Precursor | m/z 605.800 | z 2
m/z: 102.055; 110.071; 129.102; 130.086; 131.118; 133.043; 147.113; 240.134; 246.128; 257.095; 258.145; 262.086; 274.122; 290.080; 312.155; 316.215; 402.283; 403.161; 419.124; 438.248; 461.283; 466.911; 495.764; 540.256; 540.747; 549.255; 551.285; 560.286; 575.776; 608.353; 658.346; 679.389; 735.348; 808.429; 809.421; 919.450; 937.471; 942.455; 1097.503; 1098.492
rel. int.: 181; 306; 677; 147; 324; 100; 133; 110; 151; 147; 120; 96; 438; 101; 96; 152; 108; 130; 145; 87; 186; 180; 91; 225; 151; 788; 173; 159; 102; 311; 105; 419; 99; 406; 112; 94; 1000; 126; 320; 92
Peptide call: IC(cam)EEAFARSK
Conf.: 0.99
Other possibilities: nothing close
PTMs: carbamidomethylation on C2
Formula: C51H83N15O17S
Share of listed intensity explained: 69%
Bonds covered: 7 of 9
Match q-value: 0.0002
Protein: 2-oxoglutarate dehydrogenase complex component E1 (OGDH, Q02218)
Protein positions: 565-574
Species: Homo sapiens
Stretches of unproven order: A7-S9
Interpreted peaks: {"Imm-E": 102.055, "y1-18": 129.102, "y1-17": 130.086, "Imm-C(cam)": 133.043, "y1": 147.113, "a2": 246.128, "int C(cam)E-28": 262.086, "b2": 274.122, "int C(cam)E": 290.080, "b3": 403.161, "int C(cam)EE": 419.124, "y4": 461.283, "y9-18(2+)": 540.256, "y9-17(2+)": 540.747, "y9(2+)": 549.255, "y5": 608.353, "y6": 679.389, "y7": 808.429, "y8": 937.471, "y9": 1097.503}

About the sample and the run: Source organism: Homo sapiens. Recorded for this sample: material: brain; extract: sarkosyl-insoluble fraction; method: label-free LC-MS/MS, Q Exactive Plus. Proteins were subjected to digestion with trypsin. Fragmentation method: HCD.